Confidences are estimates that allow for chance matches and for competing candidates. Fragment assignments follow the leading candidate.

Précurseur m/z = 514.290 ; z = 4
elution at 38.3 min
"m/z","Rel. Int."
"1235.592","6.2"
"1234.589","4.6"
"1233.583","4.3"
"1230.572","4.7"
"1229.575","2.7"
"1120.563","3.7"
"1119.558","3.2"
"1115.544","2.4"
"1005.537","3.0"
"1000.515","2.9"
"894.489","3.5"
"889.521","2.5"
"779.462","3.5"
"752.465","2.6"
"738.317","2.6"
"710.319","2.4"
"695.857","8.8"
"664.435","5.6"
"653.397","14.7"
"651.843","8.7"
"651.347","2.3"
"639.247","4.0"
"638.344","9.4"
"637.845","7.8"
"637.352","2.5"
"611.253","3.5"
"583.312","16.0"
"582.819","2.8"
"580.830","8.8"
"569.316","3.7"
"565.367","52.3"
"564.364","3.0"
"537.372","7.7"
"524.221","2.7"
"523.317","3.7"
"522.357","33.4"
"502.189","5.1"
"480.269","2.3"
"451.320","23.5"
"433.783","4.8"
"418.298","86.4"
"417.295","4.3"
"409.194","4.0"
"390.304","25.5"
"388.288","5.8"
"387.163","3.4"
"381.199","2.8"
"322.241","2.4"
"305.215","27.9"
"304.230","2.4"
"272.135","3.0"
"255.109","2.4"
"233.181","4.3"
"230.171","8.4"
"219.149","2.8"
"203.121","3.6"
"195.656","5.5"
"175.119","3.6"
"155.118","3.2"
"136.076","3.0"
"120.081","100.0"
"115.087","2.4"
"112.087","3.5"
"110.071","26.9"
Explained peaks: immonium H at 110.071 | immonium R-NH3 at 112.087 | immonium F at 120.081 | int. DR at 272.135 | cleaved tag at 305.215 | int. DDR at 387.163 | a1 at 390.304 | int. DRH at 409.194 | b1 at 418.298 | y1 at 451.320 | int. N(+0.98)DDR at 502.189 | y2 at 522.357 | y6 2+ at 523.317 | int. DDRH at 524.221 | a2 at 537.372 | b2 at 565.367 | y7 2+ at 580.830 | b7 2+ at 583.312 | y8 2+ at 638.344 | b8 2+ at 651.843 | y3 at 653.397 | b3 at 664.435 | y9 2+ at 695.857 | y4 at 752.465 | b4 at 779.462 | y5 at 889.521 | b5 at 894.489
Candidate: (+304.21)-IFVN(+0.98)DDRHVMAK(+304.21)
Reliability: confident, 99%
Also possible: none
Mods: a TMTpro tag on the N-terminus, deamidation on N4 and a TMTpro tag on K12; Molecular formula: C79[13C]14H150N20[15N]4O25S; Calculated monoisotopic mass: 2053.1276 Da; Species: Homo sapiens

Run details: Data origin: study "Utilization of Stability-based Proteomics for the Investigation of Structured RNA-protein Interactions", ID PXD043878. The sample was prepared from Homo sapiens. The sample: strain: LNCaP; material: nuclear lysate. The peptides result from digestion with trypsin. Instrument: Orbitrap Exploris 480 (fragmentation by HCD).